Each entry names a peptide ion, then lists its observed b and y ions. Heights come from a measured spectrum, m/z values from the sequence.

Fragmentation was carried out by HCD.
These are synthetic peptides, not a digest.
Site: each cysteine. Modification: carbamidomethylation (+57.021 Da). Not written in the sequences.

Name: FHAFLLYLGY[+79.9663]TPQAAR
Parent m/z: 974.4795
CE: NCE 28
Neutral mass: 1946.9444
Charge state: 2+
- 175.119 (0.090) <y1+>
- 285.135 (0.570) <b2+>
- 356.172 (0.540) <b3+>
- 503.240 (0.310) <b4+>
- 542.305 (0.240) <y5+>
- 616.324 (0.420) <b5+>
- 643.352 (0.090) <y6+>
- 729.408 (0.650) <b6+>
- 892.472 (0.490) <b7+>
- 943.403 (1.000) <y8+>
- 1005.556 (0.340) <b8+>
- 1056.487 (0.630) <y9+>
- 1219.551 (0.880) <y10+>
- 1332.635 (0.660) <y11+>
- 1445.719 (0.280) <y12+>
- 1592.787 (0.390) <y13+>
- 1663.824 (0.290) <y14+>

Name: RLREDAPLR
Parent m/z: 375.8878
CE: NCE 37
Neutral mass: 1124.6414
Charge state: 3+
- 175.119 (1.000) <y1+>
- 193.132 (0.090) <y3++>
- 213.650 (0.110) <b3++>
- 270.192 (0.140) <b2+>
- 278.172 (0.100) <b4++>
- 288.203 (0.200) <y2+>
- 335.685 (0.980) <b5++>
- 371.204 (0.170) <b6++>
- 385.256 (0.370) <y3+>
- 419.730 (0.060) <b7++>
- 456.293 (0.360) <y4+>
- 485.277 (0.070) <y8++>
- 571.320 (0.050) <y5+>
- 700.362 (0.040) <y6+>

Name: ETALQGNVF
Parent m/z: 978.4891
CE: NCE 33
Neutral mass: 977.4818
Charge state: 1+
- 231.098 (0.150) <b2+>
- 265.155 (0.110) <y2+>
- 302.135 (1.000) <b3+>
- 415.219 (0.350) <b4+>
- 543.277 (0.200) <b5+>
- 600.299 (0.100) <b6+>
- 714.342 (0.180) <b7+>
- 813.410 (0.230) <b8+>

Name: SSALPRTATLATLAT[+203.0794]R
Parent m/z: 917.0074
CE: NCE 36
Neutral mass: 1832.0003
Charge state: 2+
- 175.071 (0.110) <b2+>
- 175.119 (1.000) <y1+>
- 246.108 (0.980) <b3+>
- 359.193 (0.090) <b4+>
- 585.828 (0.070) <b12++>
- 612.346 (0.280) <b6+>
- 737.915 (0.850) <y12++>
- 784.431 (0.170) <b8+>
- 794.457 (0.390) <y13++>
- 829.975 (0.080) <y14++>
- 835.452 (0.080) <y6+>
- 873.491 (0.090) <y15++>
- 885.479 (0.070) <b9+>
- 948.536 (0.160) <y7+>
- 998.563 (0.160) <b10+>
- 1049.584 (0.180) <y8+>
- 1069.600 (0.160) <b11+>
- 1120.621 (0.270) <y9+>
- 1170.648 (0.220) <b12+>
- 1221.668 (0.520) <y10+>
- 1283.732 (0.190) <b13+>
- 1354.769 (0.170) <b14+>
- 1474.822 (0.080) <y12+>

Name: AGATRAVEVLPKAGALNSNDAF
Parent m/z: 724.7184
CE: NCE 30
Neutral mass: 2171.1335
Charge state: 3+
- 166.086 (0.380) <y1+>
- 237.123 (0.170) <y2+>
- 352.150 (0.010) <y3+>
- 378.704 (0.080) <b8++>
- 428.238 (0.150) <b9++>
- 457.252 (0.020) <b5+>
- 528.289 (0.020) <b6+>
- 627.357 (0.070) <b7+>
- 632.872 (0.040) <b13++>
- 661.383 (0.030) <b14++>
- 696.902 (0.040) <b15++>
- 753.444 (0.050) <b16++>
- 756.400 (0.290) <b8+>
- 810.465 (0.140) <b17++>
- 853.981 (0.050) <b18++>
- 855.468 (0.560) <b9+>
- 911.003 (0.060) <b19++>
- 968.552 (1.000) <b10+>
- 1004.035 (0.040) <b21++>
- 1193.700 (0.020) <b12+>
- 1204.596 (0.070) <y12+>

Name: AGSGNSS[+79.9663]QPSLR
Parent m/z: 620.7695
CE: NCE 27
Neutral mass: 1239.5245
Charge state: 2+
- 129.066 (0.050) <b2+>
- 175.119 (0.160) <y1+>
- 216.098 (0.090) <b3+>
- 273.119 (0.040) <b4+>
- 288.203 (0.060) <y2+>
- 375.235 (0.080) <y3+>
- 387.162 (0.140) <b5+>
- 472.288 (1.000) <y4+>
- 474.194 (0.030) <b6+>
- 513.224 (0.070) <y9++>
- 556.740 (0.170) <y10++>
- 585.251 (0.100) <y11++>
- 600.346 (0.160) <y5+>
- 767.345 (0.190) <y6+>
- 854.377 (0.150) <y7+>
- 968.420 (0.100) <y8+>
- 1025.441 (0.090) <y9+>

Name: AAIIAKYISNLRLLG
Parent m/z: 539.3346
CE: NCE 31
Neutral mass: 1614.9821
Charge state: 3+
- 143.081 (0.240) <b2+>
- 189.123 (0.080) <y2+>
- 256.166 (0.340) <b3+>
- 369.250 (0.080) <b4+>
- 440.287 (0.050) <b5+>
- 458.309 (0.110) <y4+>
- 568.382 (0.030) <b6+>
- 571.393 (0.140) <y5+>
- 588.859 (0.390) <y10++>
- 624.377 (0.920) <y11++>
- 657.898 (0.050) <b12++>
- 680.919 (1.000) <y12++>
- 685.436 (0.240) <y6+>
- 714.440 (0.040) <b13++>
- 731.445 (0.130) <b7+>
- 737.461 (0.570) <y13++>
- 772.468 (0.610) <y7+>
- 772.980 (0.110) <y14++>
- 885.552 (0.360) <y8+>
- 1048.615 (0.530) <y9+>
- 1176.710 (0.060) <y10+>
- 1247.747 (0.070) <y11+>

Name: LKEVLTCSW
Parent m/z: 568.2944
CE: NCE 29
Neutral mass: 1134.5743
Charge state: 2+
- 205.097 (0.850) <y1+>
- 242.186 (0.260) <b2+>
- 292.129 (1.000) <y2+>
- 342.718 (0.020) <b6++>
- 371.229 (0.200) <b3+>
- 422.733 (0.020) <b7++>
- 452.160 (0.440) <y3+>
- 470.297 (0.410) <b4+>
- 553.208 (0.250) <y4+>
- 583.381 (0.410) <b5+>
- 666.292 (0.140) <y5+>
- 684.429 (0.260) <b6+>
- 765.360 (0.020) <y6+>
- 844.460 (0.250) <b7+>
- 894.403 (0.030) <y7+>
- 931.492 (0.320) <b8+>
- 1022.498 (0.110) <y8+>

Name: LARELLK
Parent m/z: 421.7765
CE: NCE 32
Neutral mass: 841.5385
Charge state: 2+
- 147.113 (0.610) <y1+>
- 185.128 (0.030) <b2+>
- 235.640 (0.030) <b4++>
- 260.197 (0.130) <y2+>
- 292.182 (0.050) <b5++>
- 341.230 (0.090) <b3+>
- 365.235 (0.040) <y6++>
- 373.281 (0.030) <y3+>
- 470.272 (0.330) <b4+>
- 502.324 (0.020) <y4+>
- 583.356 (1.000) <b5+>
- 658.425 (0.060) <y5+>
- 696.440 (0.740) <b6+>
- 729.462 (0.160) <y6+>

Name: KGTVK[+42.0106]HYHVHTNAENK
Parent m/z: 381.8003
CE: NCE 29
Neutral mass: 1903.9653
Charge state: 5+
- 131.081 (0.089) <y2++>
- 147.113 (0.622) <y1+>
- 186.124 (0.222) <b2+>
- 231.121 (0.089) <y4++>
- 261.156 (1.000) <y2+>
- 287.171 (0.178) <b3+>
- 347.206 (0.111) <b6++>
- 386.240 (0.222) <b4+>
- 390.198 (0.289) <y3+>
- 407.196 (0.044) <y7++>
- 410.556 (0.067) <b10+++>
- 444.239 (0.133) <b11+++>
- 450.550 (0.067) <y11+++>
- 461.235 (0.422) <y4+>
- 482.253 (0.156) <b12+++>
- 497.267 (0.244) <b8++>
- 505.932 (0.022) <b13+++>
- 507.252 (0.156) <y12+++>
- 546.801 (0.089) <b9++>
- 575.278 (0.111) <y5+>
- 615.331 (0.156) <b10++>
- 676.326 (0.089) <y6+>
- 693.404 (0.089) <b6+>
- 722.876 (0.022) <b12++>
- 813.385 (0.022) <y7+>
- 856.468 (0.044) <b7+>
- 993.526 (0.022) <b8+>
- 1092.595 (0.022) <b9+>

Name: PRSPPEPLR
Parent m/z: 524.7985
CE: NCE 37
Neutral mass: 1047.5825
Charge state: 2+
- 175.119 (1.000) <y1+>
- 219.627 (0.020) <b4++>
- 254.161 (0.490) <b2+>
- 268.153 (0.030) <b5++>
- 288.203 (0.020) <y2+>
- 332.674 (0.070) <b6++>
- 341.193 (0.190) <b3+>
- 354.706 (0.110) <y6++>
- 381.201 (0.190) <b7++>
- 385.256 (0.670) <y3+>
- 438.246 (0.030) <b4+>
- 476.272 (0.090) <y8++>
- 514.298 (0.030) <y4+>
- 535.299 (0.020) <b5+>
- 611.351 (0.190) <y5+>
- 664.341 (0.760) <b6+>
- 708.404 (0.520) <y6+>
- 795.436 (0.580) <y7+>
- 874.478 (0.180) <b8+>

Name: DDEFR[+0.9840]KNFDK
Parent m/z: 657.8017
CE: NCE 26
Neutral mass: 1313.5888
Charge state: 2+
- 147.113 (0.340) <y1+>
- 231.061 (0.260) <b2+>
- 262.140 (0.190) <y2+>
- 360.104 (0.580) <b3+>
- 409.208 (0.110) <y3+>
- 478.253 (0.170) <y7++>
- 507.172 (0.290) <b4+>
- 523.251 (0.310) <y4+>
- 542.775 (0.480) <y8++>
- 584.749 (0.010) <b9++>
- 600.288 (0.410) <y9++>
- 651.346 (1.000) <y5+>
- 664.257 (0.040) <b5+>
- 808.431 (0.170) <y6+>
- 906.395 (0.040) <b7+>
- 955.500 (0.120) <y7+>
- 1053.464 (0.070) <b8+>
- 1084.542 (0.030) <y8+>
- 1168.491 (0.160) <b9+>